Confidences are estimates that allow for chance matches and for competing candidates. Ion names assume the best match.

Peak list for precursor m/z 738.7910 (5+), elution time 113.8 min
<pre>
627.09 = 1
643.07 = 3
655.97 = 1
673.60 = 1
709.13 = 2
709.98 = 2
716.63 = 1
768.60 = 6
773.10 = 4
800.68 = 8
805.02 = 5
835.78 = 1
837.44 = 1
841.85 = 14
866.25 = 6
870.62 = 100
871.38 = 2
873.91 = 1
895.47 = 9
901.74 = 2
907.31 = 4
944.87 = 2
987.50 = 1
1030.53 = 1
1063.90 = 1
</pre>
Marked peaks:
643.07 → y11++
773.10 → y13++ +FI
Candidate peptides: {"LVDFQQQIVDHIQPVKQEFIPAERDEALVER": "high, 90%"}
Monoisotopic mass: 3688.9213 Da; Precursor error: -0.7 ppm; Backbone bonds with an ion: 2 of 30; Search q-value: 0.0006; Source protein: Polyribonucleotide nucleotidyltransferase (pnp, A6QGH3); Observed mass: 3688.919 Da; Residues whose order the peaks leave open: L1-E18, F19-I20, P21-R31

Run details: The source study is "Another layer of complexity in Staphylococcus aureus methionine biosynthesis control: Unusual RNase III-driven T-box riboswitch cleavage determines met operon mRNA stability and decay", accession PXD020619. Source species: Staphylococcus aureus subsp. aureus str. Newman. Sample details: strain: Newman; material: cells; medium: chemically defined medium without methionine; treatment: methionine addition after methionine deprivation; dose: 10 mM methionine; time: 240 min after methionine addition; method: Orbitrap Elite, label-free. Enzyme: trypsin. Fragmented by CID. Low-resolution MS/MS; allow 0.5 m/z on fragment masses.